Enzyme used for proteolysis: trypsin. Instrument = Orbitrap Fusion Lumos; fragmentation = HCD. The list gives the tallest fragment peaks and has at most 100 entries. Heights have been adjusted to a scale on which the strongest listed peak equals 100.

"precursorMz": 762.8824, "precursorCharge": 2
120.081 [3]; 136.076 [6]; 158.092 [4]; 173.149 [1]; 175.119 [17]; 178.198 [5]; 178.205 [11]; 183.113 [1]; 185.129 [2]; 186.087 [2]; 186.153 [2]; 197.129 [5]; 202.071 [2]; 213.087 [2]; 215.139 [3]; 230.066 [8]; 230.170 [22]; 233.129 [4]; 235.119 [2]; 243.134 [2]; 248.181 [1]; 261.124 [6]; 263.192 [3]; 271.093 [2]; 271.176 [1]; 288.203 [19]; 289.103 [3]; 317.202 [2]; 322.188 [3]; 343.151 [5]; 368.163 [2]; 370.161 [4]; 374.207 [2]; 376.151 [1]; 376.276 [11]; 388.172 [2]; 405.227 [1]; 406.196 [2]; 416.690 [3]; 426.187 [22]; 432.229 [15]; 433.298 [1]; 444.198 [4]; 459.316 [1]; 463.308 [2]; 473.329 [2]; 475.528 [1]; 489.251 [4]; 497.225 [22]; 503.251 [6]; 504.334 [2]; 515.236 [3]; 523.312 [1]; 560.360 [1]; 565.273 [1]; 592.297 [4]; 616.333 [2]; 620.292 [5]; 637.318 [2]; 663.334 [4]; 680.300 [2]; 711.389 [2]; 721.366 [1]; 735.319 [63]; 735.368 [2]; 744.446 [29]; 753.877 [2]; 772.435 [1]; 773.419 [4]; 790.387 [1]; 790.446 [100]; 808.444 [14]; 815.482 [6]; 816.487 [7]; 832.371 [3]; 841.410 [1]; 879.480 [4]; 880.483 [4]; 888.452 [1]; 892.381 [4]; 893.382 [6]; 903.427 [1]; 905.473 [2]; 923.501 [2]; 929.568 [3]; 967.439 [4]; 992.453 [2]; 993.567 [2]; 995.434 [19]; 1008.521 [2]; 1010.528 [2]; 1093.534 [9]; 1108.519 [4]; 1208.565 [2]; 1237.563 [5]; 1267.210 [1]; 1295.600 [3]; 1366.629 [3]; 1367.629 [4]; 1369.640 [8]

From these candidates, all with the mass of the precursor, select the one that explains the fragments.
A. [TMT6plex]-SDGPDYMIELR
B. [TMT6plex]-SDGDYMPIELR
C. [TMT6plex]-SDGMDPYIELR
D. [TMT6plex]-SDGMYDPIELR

Choose C, [TMT6plex]-SDGMDPYIELR.

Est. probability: 99%
Peak identities:
175.119,y(1)
288.203,y(2)
790.446,y(6)
905.473,y(7)
1093.534,y(9)
1208.565,y(10)
317.202,b(1)
432.229,b(2)
489.251,b(3)
620.292,b(4)
735.319,b(5)
832.371,b(6)
995.434,b(7)
1108.519,b(8)
1237.563,b(9)
158.092,y(1)-NH3
271.176,y(2)-NH3
772.435,y(6)-H2O
773.419,y(6)-NH3
888.452,y(7)-NH3
592.297,a(4)
967.439,a(7)
753.877,precursor-H2O 2+
213.087,internal DP
215.139,internal IE-CO
233.129,internal PY-CO
243.134,internal IE
261.124,internal PY
374.207,internal PYI
376.151,internal DPY
406.196,internal YIE
503.251,internal PYIE
616.333,internal PYIEL
136.076,Y immonium
230.170,intact tag